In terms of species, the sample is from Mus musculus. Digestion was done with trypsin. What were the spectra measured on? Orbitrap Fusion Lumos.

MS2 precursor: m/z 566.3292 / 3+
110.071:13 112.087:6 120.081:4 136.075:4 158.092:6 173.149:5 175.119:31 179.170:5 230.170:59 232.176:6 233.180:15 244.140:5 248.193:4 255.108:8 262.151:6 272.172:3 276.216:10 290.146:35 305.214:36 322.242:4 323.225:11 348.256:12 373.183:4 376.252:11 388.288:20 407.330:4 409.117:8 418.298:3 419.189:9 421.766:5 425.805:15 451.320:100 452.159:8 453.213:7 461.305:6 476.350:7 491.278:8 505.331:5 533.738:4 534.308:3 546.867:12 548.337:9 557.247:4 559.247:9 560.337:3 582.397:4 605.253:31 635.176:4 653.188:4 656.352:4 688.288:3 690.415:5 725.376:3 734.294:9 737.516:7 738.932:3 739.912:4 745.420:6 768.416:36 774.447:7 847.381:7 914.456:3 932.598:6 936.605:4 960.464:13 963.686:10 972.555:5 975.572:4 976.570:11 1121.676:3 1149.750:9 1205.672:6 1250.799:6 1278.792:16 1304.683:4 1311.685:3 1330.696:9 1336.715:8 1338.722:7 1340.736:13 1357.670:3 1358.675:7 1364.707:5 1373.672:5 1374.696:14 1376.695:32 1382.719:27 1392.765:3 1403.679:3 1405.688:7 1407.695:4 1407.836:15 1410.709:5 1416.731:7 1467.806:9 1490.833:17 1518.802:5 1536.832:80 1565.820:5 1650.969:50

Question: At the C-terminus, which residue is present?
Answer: That is arginine (R).

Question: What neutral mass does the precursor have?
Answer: M = (m/z − 1.00728) × 3 = 1695.966 Da.

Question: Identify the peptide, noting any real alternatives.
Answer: {"[TMTpro]-K[TMTpro]LLEGEEN[Deamidated]R": "99%"}

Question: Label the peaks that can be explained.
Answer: {"imm. R-NH3": 112.087, "y1-NH3": 158.092, "y1": 175.119, "y2": 290.146, "tag ion": 305.214, "y3": 419.189, "b2²⁺": 425.805, "b4²⁺": 546.867, "y5": 605.253, "y6": 734.294, "b1": 737.516, "y7": 847.381, "y8": 960.464, "b3": 963.686, "b5": 1149.750, "a6": 1250.799, "b6": 1278.792, "b7": 1407.836}

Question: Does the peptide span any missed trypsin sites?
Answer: The peptide has 1, after K1.

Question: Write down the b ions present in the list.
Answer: b1, b2, b3, b4, b5, b6 and b7.

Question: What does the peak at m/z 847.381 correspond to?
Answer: For m/z 847.381, the assignment is y7: the last 7 residues (LEGEENR), charge 1+.

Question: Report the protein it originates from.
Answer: Keratin, type II cytoskeletal 74 (Krt74, Q6IFZ9), residues 410 to 418 (shared; other genes: 2).